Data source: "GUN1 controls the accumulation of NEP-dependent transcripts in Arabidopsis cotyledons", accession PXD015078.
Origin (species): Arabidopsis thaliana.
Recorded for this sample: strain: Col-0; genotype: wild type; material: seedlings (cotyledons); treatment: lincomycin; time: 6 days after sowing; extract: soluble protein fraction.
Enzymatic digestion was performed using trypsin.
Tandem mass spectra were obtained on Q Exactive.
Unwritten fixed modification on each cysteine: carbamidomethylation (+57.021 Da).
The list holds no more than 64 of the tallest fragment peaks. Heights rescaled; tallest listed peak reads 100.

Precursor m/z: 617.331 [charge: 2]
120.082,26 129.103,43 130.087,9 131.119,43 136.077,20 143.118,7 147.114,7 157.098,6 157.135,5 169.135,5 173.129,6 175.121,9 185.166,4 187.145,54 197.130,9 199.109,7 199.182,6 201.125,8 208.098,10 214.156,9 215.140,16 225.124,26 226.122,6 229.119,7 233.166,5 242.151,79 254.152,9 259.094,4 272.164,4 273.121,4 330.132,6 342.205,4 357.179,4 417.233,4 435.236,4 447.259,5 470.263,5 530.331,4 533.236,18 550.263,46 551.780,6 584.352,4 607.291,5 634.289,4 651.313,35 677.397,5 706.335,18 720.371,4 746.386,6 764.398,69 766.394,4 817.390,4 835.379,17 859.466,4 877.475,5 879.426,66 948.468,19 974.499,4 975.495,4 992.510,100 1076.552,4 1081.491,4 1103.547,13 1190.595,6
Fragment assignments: y4 = 550.263, y5 = 651.313, y6 = 764.398, y7 = 879.426, y8 = 992.510, b2 = 242.151, b4 = 470.263, y2-NH3 = 273.121, y4-NH3 = 533.236, y5-NH3 = 634.289, y6-H2O = 746.386, y8-H2O = 974.499, y9-NH3 = 1103.547, y9-H2O++ = 551.780, b2-NH3 = 225.124, a2 = 214.156, internal LT-CO = 187.145, internal LT-H2O = 197.130, internal TP = 199.109, internal ID-CO = 201.125, internal LT = 215.140, internal ID = 229.119, internal IDL = 342.205, internal QID = 357.179, immonium Y = 136.077, y8-H2O M+1 = 975.495
Proposed sequence: LQIDLTPYRD
Conf.: 0.99
Modified residues: none; Formula: C55H88N14O18; Calculated mass: 1232.6401 Da; Backbone bonds with an ion: 5 of 9; Residues whose order the peaks leave open: L1-Q2, P7-D10